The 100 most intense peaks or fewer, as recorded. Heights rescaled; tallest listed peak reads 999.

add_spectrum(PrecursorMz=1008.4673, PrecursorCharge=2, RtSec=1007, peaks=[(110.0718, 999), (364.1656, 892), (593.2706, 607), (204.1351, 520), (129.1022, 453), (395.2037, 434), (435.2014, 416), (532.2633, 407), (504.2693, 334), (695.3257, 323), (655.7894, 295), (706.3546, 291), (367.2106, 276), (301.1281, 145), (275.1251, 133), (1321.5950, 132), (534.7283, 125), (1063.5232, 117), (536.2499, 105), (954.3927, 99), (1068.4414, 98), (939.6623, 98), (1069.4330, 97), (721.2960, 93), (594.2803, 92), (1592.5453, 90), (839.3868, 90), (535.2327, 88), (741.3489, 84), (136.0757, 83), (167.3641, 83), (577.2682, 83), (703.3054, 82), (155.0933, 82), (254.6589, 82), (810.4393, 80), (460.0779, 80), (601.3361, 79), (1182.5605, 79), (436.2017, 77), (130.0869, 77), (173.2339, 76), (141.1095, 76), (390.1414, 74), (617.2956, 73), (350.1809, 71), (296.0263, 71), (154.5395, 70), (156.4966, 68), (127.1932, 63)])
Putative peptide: TGVHHYSGNN(+0.98)IELGTAC(+57.02)GK
Reliability: tentative, 60%
Could also be: TGVHHYSGN(+0.98)NIELGTAC(+57.02)GK, tentative, 40%
The fragments leave the site open.
From protein: Large ribosomal subunit protein eL30 (RPL30, P62888)
Precursor neutral mass: 2014.920 Da
Peak labels under the best match: y2 204.1351, y3 364.1656, y4 435.2014, y5 536.2499, y6 593.2706, y7 706.3546, y13 1321.5950, b4 395.2037, b5 532.2633, b6 695.3257, b8 839.3868, b10 1068.4414, b10++ 534.7283, b12++ 655.7894, y1-H2O 129.1022, y1-NH3 130.0869, a4 367.2106, a5 504.2693, internal-HH 275.1251, internal-HY 301.1281, internal-GTAC(+57.02) 390.1414, H immonium 110.0718, Y immonium 136.0757, y4 isotope 436.2017, b10++ isotope 535.2327

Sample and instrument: In terms of species, the sample is from Homo sapiens. Recorded for this sample: material: primary fibroblasts; treatment: untreated control; extract: nuclear protein fraction; method: LC-MS/MS Q Exactive, data-dependent, label-free. For digestion, trypsin was used. MS2 fragmentation method: HCD.